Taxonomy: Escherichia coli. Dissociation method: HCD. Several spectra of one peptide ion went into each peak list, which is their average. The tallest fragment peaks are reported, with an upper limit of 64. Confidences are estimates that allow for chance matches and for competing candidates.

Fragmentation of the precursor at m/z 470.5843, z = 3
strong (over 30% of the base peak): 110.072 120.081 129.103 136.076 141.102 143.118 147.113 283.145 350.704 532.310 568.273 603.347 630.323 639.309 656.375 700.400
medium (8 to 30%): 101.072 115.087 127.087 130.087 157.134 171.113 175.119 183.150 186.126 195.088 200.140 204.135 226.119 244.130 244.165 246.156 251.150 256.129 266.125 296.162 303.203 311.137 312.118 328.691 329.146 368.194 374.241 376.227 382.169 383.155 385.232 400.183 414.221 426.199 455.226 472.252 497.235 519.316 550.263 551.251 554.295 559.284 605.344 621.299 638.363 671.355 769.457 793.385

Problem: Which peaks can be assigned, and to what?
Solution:
101.072  a1
129.103  y1-H2O
130.087  y1-NH3
147.113  y1
256.129  int(PAS)
303.203  y3
311.137  b3-H2O
312.118  b3-NH3
329.146  b3
350.704  y8^2
374.241  y4
382.169  b4-H2O
383.155  b4-NH3
400.183  b4
455.226  int(PASAAG)
497.235  b5
532.310  y6
550.263  b6-H2O
551.251  b6-NH3
568.273  b6
603.347  y7
621.299  b7-H2O
639.309  b7
700.400  y8

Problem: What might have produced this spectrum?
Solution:
1. QEAAPAAAPASAAGVK 99%

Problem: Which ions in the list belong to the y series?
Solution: y1, y3, y4, y6, y7 and y8.

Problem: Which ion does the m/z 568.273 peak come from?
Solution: The peak at m/z 568.273 is b6: the first 6 residues (QEAAPA), charge 1+.